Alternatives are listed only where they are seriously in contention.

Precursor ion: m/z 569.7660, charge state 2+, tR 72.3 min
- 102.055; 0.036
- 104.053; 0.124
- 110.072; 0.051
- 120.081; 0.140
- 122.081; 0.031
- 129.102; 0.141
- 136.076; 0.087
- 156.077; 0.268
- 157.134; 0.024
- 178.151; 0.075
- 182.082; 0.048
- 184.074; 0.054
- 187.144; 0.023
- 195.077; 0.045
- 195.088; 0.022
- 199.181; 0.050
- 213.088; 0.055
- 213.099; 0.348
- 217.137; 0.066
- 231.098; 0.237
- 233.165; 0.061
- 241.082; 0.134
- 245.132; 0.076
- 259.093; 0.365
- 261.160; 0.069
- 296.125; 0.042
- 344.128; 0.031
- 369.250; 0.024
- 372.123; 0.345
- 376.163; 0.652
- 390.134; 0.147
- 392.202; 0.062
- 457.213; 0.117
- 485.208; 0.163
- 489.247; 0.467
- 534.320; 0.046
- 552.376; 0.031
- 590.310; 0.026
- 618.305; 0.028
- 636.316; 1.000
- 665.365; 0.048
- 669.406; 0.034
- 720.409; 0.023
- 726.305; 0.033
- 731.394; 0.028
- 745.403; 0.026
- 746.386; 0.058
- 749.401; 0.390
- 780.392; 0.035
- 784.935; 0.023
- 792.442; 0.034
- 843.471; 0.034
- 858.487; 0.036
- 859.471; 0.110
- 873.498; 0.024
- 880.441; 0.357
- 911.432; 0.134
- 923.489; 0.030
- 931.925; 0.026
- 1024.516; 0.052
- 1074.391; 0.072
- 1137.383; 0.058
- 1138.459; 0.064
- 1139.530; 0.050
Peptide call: EEMLFIYGH
Certainty: firm, 99%
Modified residues: none; Error: +0.8 ppm; Intensity explained: 75%; Backbone bonds with an ion: 7 of 8; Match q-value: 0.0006; From protein: Acyl-CoA-binding protein (DBI, P07108); Protein's organism: Homo sapiens; Neutral mass: 1137.517 Da; Order not shown by the fragments: none
Marked peaks:
  102.055 a1+
  104.053 immonium M
  110.072 immonium H
  120.081 immonium F
  136.076 immonium Y
  156.077 y1+
  195.088 y2-H2O+
  213.099 y2+
  217.137 internal ML-CO
  231.098 a2+
  233.165 internal LF-CO
  241.082 b2-H2O+
  245.132 internal ML
  259.093 b2+
  261.160 internal LF
  372.123 b3-H2O+
  376.163 y3+
  390.134 b3+
  392.202 internal MLF
  485.208 b4-H2O+
  489.247 y4+
  636.316 y5+
  749.401 y6+
  880.441 y7+
Likely also present: ILMDERTFL, 2+, precursor 569.30. Ions: y5+ 665.365, y6+ 780.392, y7+ 911.432, y8+ 1024.516

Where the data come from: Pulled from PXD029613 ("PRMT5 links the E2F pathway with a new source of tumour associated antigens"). The sample was taken from Homo sapiens. Sample details: strain: HCT116; material: colon cancer cells. Digestion protocol: none (no protease). The instrument was Orbitrap Fusion Lumos.